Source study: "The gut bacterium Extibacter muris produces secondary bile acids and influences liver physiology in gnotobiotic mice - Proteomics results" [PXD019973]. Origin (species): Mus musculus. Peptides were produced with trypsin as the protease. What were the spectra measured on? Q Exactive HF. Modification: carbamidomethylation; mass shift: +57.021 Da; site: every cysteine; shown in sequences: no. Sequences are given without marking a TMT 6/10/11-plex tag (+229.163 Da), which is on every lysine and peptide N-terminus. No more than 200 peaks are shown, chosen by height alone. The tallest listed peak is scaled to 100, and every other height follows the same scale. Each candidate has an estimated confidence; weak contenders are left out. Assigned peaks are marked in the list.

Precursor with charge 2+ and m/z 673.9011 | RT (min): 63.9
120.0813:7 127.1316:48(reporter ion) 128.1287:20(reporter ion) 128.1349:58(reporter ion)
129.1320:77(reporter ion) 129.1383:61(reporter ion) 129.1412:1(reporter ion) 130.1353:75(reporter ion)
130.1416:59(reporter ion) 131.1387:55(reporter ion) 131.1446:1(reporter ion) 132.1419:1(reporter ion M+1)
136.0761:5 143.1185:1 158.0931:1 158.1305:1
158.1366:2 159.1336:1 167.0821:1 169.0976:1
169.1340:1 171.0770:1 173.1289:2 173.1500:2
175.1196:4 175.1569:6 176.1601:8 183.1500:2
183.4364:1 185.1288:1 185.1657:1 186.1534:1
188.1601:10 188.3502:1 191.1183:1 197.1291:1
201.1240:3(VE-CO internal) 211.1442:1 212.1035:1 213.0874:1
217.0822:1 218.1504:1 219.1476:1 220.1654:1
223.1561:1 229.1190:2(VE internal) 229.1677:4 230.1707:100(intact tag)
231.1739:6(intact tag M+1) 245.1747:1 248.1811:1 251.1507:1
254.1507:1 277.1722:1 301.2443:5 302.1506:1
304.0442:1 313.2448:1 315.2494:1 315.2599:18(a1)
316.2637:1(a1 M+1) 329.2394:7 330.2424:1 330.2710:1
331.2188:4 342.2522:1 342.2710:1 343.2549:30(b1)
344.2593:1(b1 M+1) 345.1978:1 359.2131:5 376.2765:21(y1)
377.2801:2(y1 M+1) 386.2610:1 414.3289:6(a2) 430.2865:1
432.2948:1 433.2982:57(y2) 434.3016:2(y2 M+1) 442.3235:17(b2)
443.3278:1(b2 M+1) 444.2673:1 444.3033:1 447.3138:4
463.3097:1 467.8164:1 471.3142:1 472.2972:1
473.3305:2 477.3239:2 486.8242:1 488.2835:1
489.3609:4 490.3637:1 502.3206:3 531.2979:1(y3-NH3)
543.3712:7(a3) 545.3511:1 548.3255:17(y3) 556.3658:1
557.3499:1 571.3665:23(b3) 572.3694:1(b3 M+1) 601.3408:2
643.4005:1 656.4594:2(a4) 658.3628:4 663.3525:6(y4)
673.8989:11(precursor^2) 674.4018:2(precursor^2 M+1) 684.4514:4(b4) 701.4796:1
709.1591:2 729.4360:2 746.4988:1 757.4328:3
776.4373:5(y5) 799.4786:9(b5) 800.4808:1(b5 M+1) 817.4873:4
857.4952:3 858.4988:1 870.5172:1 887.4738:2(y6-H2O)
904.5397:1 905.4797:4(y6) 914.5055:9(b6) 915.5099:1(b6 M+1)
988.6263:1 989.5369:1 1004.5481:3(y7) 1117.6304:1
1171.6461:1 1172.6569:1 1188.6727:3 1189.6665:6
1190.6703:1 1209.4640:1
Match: LVEIDN[Deamidated]GK
Posterior probability: 0.99
Other candidates: none in contention
Mods: deamidation on N6
Calculated mass: 1345.7859 Da
Error: +1.3 ppm
Intensity explained: 84%
Bond coverage: 7 of 7
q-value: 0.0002
Protein: Prelamin-A/C (Lmna, P48678)
Location: 226-233
Organism: Mus musculus
Order taken from the database: none